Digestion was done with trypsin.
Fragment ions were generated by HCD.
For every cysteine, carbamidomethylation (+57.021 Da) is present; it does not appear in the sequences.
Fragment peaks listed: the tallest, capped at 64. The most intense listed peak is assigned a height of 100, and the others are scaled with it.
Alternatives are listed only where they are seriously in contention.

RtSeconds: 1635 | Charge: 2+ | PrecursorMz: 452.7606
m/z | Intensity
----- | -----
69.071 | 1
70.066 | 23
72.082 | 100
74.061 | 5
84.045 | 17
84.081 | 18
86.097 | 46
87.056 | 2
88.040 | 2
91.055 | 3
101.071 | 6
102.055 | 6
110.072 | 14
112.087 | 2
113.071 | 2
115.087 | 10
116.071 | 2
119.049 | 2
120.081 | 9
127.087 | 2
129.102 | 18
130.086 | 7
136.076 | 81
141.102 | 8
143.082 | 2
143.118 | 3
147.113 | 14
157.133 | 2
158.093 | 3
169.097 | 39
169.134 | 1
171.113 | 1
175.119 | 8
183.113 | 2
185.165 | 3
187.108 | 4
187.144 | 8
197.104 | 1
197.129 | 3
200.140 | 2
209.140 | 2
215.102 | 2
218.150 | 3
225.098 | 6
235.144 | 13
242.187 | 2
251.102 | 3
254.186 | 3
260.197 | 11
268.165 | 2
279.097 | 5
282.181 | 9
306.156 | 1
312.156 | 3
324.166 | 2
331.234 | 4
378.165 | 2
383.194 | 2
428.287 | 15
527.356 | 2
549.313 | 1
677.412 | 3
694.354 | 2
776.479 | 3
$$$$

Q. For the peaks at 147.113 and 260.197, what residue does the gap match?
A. Gap 113.084: leucine or isoleucine (L/I), residue mass 113.084.

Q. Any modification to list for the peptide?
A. None to report.

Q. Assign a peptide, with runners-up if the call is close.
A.
1. VYDVPAIK | 0.98

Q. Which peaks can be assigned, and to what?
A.
m/z 70.066: immonium P
m/z 72.082: immonium V
m/z 84.081: immonium K-NH3
m/z 86.097: immonium L/I
m/z 88.040: immonium D
m/z 129.102: y1-H2O
m/z 130.086: y1-NH3
m/z 136.076: immonium Y
m/z 141.102: internal-PA-CO
m/z 147.113: y1
m/z 169.097: internal-PA
m/z 169.134: internal-VP-CO
m/z 187.108: internal-DV-CO
m/z 197.129: internal-VP
m/z 215.102: internal-DV
m/z 235.144: a2
m/z 242.187: y2-H2O
m/z 251.102: internal-YD-CO
m/z 260.197: y2
m/z 268.165: internal-VPA
m/z 279.097: internal-YD
m/z 282.181: internal-PAI
m/z 312.156: internal-DVP
m/z 331.234: y3
m/z 378.165: b3
m/z 383.194: internal-DVPA
m/z 428.287: y4
m/z 527.356: y5

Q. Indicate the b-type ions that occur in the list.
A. b3.

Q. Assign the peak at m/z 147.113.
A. m/z 147.113 represents y1, namely the last residue (K), charge 1+.

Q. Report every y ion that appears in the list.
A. y1, y2, y3, y4 and y5.

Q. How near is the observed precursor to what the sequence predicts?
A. Error +0.1 ppm vs. calculated m/z 452.7606.